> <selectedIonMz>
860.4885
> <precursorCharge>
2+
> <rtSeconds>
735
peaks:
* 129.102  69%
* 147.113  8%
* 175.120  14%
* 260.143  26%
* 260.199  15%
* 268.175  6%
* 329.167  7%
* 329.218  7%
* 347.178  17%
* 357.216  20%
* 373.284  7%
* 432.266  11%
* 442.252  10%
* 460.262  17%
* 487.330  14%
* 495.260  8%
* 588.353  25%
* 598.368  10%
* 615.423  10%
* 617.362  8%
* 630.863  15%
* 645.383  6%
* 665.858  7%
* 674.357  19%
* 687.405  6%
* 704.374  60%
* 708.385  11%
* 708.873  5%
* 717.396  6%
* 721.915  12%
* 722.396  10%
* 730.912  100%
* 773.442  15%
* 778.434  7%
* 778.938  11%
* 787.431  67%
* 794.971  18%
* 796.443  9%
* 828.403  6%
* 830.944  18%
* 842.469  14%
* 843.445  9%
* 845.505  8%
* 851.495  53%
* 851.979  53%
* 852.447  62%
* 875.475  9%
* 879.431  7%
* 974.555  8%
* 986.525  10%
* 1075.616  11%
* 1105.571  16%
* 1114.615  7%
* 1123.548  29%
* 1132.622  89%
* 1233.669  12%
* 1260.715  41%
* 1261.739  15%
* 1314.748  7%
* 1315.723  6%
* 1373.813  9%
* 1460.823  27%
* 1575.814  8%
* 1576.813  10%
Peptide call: MKSIKGTETEKNLLK
Confidence: high, 99%
Could also be: none close
Modified residues: none; Elemental formula: C74H134N20O24S; Bond coverage: 13 of 14; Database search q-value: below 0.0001; Protein: Rubrerythrin (Amuc_2072, B2UPB0); Precursor neutral mass: 1718.962 Da
What each peak is: 129.102: y1-H2O; 147.113: y1; 260.143: b2; 260.199: y2; 329.167: b3-H2O; 329.218: int KSI; 347.178: b3; 373.284: y3; 432.266: a4; 442.252: b4-H2O; 460.262: b4; 487.330: y4; 588.353: b5; 615.423: y5; 630.863: y11++; 645.383: b6; 674.357: b12++; 687.405: y12++; 721.915: y13-H2O++; 722.396: y13-NH3++; 730.912: y13++; 778.434: b14-H2O++; 778.938: b14-NH3++; 787.431: b14++; 794.971: y14++; 845.505: y7; 851.495: precursor-H2O++; 851.979: precursor-NH3++; 875.475: b8; 974.555: y8; 1075.616: y9; 1105.571: b10; 1114.615: y10-H2O; 1132.622: y10; 1233.669: b11; 1260.715: y11; 1373.813: y12; 1460.823: y13

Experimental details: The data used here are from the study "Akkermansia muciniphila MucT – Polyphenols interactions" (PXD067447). Sample source (organism): Akkermansia muciniphila ATCC BAA-835. Experimental condition: strain: MucT (ATCC BAA-835); material: cells; medium: basal medium; treatment: vehicle control; time: 21 h. Digestion enzyme: trypsin. Acquired on Orbitrap Exploris 480 with HCD.